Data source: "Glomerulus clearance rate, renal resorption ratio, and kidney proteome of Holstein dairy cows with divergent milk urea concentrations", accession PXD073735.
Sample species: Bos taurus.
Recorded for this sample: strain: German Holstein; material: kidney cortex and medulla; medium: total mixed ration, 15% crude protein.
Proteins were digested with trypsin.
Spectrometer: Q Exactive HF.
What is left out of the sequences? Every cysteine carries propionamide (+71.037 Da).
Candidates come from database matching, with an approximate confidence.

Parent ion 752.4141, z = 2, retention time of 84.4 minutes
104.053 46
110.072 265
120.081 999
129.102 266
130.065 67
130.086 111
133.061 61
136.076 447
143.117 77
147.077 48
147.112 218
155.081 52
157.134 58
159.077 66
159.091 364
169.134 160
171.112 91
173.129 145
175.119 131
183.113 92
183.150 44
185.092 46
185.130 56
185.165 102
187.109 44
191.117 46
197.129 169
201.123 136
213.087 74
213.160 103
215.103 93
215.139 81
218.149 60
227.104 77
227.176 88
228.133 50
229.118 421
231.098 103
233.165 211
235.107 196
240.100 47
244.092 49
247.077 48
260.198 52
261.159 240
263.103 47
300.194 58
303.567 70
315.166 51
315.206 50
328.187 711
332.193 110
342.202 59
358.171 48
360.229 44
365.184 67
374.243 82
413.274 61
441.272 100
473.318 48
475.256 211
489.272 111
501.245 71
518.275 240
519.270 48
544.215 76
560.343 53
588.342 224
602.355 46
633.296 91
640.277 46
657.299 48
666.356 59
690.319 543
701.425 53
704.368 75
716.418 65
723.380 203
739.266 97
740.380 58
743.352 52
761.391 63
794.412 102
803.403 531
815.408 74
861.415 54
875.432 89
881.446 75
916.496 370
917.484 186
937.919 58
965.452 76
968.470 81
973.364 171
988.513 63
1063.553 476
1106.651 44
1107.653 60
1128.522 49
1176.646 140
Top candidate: IDVLFIIGDWNAK, confident, 99%
PTMs: none
Elemental formula: C72H110N16O19
Error: +0.2 ppm
Share of listed intensity explained: 58%
Bond coverage: 11 of 12
Measured neutral mass: 1502.814 Da
Order not shown by the fragments: I1-D2
Ions assigned:
y1	147.112
y2	218.149
y3	332.193
y4	518.275
y5	633.296
y6	690.319
y7	803.403
y8	916.496
y9	1063.553
y10	1176.646
b2	229.118
b3	328.187
b4	441.272
b5	588.342
b6	701.425
y1-H2O	129.102
y1-NH3	130.086
y3-NH3	315.166
y4-NH3	501.245
a2	201.123
a3	300.194
a4	413.274
a5	560.343
int(VL-CO)	185.165
int(DV-CO)	187.109
int(VL)	213.160
int(DV)	215.103
int(II)	227.176
int(LF-CO)	233.165
int(LF)	261.159
int(VLF)	360.229
int(LFI)	374.243
int(DVLF)	475.256
Imm-F	120.081
Imm-W	159.091
Further peaks fit a co-eluting peptide: AVANETGAFFFLINGPEIMSK/3 at m/z 752.72, with b2 171.112, y3 365.184, y6 704.368, y7 761.391, b9 861.415, y8 875.432, y9 988.513